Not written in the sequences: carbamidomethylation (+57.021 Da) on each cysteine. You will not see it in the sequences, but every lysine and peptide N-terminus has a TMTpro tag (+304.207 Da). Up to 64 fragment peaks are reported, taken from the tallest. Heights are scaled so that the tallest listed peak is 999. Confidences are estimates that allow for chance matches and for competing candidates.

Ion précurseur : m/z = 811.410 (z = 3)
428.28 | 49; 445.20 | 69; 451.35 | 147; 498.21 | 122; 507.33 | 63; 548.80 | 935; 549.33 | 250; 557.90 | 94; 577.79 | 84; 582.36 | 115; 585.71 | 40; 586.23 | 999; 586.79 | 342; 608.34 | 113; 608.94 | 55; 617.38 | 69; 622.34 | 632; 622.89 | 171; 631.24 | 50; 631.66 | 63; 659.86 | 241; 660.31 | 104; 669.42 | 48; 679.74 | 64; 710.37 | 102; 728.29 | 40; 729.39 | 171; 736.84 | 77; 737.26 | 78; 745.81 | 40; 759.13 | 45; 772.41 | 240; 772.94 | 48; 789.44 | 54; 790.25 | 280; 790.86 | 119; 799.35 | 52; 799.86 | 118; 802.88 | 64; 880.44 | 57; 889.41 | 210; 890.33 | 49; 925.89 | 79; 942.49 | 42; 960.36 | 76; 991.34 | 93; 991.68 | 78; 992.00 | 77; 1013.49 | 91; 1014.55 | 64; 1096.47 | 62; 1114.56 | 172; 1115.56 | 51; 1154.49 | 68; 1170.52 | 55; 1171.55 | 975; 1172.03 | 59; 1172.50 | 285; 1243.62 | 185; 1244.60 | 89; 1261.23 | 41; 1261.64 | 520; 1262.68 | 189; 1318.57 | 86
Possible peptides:
1. HVQWSATFPNACM[+15.9949]MK | 0.95
Molecular formula: C95[13C]14H168N24[15N]4O28S3 | Calculated monoisotopic mass: 2431.2096 Da | Protein's organism: Streptomyces formicae | Precursor neutral mass: 2431.208 Da | Order not fixed by the main ion series: H1-Q3, P9-N10
Peak annotations:
428.28 | 49 <b4^2>; 445.20 | 69 <y4^2>; 451.35 | 147 <y1>; 498.21 | 122 <?>; 507.33 | 63 <b6^2>; 548.80 | 935 <b7-H2O^2>; 549.33 | 250 <?>; 557.90 | 94 <b7^2>; 577.79 | 84 <?>; 582.36 | 115 <y2>; 585.71 | 40 <?>; 586.23 | 999 <y7^2>; 586.79 | 342 <?>; 608.34 | 113 <?>; 608.94 | 55 <?>; 617.38 | 69 <?>; 622.34 | 632 <b8-H2O^2>; 622.89 | 171 <?>; 631.24 | 50 <b8^2>; 631.66 | 63 <?>; 659.86 | 241 <y8^2>; 660.31 | 104 <?>; 669.42 | 48 <b3>; 679.74 | 64 <?>; 710.37 | 102 <y9^2>; 728.29 | 40 <?>; 729.39 | 171 <y3>; 736.84 | 77 <?>; 737.26 | 78 <?>; 745.81 | 40 <y10^2>; 759.13 | 45 <?>; 772.41 | 240 <b11^2>; 772.94 | 48 <?>; 789.44 | 54 <y11^2>; 790.25 | 280 <?>; 790.86 | 119 <?>; 799.35 | 52 <?>; 799.86 | 118 <?>; 802.88 | 64 <?>; 880.44 | 57 <?>; 889.41 | 210 <y4>; 890.33 | 49 <y4 iso1>; 925.89 | 79 <b13^2>; 942.49 | 42 <?>; 960.36 | 76 <y5>; 991.34 | 93 <b14^2>; 991.68 | 78 <?>; 992.00 | 77 <?>; 1013.49 | 91 <b6>; 1014.55 | 64 <b6 iso1>; 1096.47 | 62 <?>; 1114.56 | 172 <b7>; 1115.56 | 51 <b7 iso1>; 1154.49 | 68 <y7-NH3>; 1170.52 | 55 <?>; 1171.55 | 975 <y7>; 1172.03 | 59 <?>; 1172.50 | 285 <?>; 1243.62 | 185 <b8-H2O>; 1244.60 | 89 <b8-H2O iso1>; 1261.23 | 41 <?>; 1261.64 | 520 <b8>; 1262.68 | 189 <b8 iso1>; 1318.57 | 86 <y8>

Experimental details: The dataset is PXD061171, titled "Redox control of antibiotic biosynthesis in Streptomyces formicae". Sample from Streptomyces formicae. Conditions of this sample: material: whole-cell biomass; medium: SFM agar; time: 5 days growth. Cleavage enzyme: trypsin. The fragmentation method was CID, and the measurements were made on Orbitrap Eclipse. Fragment m/z values are accurate only to about 0.5.